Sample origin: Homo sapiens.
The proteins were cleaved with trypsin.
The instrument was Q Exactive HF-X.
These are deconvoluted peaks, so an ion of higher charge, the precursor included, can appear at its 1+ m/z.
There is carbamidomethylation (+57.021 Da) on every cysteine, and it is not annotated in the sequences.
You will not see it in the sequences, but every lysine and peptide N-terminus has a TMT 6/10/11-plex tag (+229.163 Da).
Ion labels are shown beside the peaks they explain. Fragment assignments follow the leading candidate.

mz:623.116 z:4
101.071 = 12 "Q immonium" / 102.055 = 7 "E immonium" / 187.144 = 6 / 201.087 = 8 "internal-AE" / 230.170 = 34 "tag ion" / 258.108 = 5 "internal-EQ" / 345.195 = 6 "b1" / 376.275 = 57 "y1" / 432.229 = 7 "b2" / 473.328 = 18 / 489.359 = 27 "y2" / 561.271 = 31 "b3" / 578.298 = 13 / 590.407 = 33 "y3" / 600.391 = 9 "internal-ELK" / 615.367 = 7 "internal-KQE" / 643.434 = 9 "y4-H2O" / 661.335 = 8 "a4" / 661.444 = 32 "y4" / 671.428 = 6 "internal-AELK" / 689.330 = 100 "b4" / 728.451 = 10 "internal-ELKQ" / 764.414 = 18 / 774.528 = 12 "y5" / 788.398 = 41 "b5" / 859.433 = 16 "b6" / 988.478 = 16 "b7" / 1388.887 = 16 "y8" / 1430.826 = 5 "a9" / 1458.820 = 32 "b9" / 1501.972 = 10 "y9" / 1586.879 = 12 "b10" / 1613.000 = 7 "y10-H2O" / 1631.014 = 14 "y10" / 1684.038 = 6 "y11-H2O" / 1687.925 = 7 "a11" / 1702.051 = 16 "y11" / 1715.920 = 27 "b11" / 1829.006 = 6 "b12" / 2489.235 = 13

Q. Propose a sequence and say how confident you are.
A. {"DSEQVAELKQELATLK": "99%"}

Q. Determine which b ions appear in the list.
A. b1, b2, b3, b4, b5, b6, b7, b9, b10, b11 and b12.

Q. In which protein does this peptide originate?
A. General vesicular transport factor p115 (USO1, O60763), residues 783 to 798.

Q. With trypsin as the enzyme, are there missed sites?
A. Cleavage did not occur after K9; the total is 1.

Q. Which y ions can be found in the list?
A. y1, y2, y3, y4, y5, y8, y9, y10 and y11.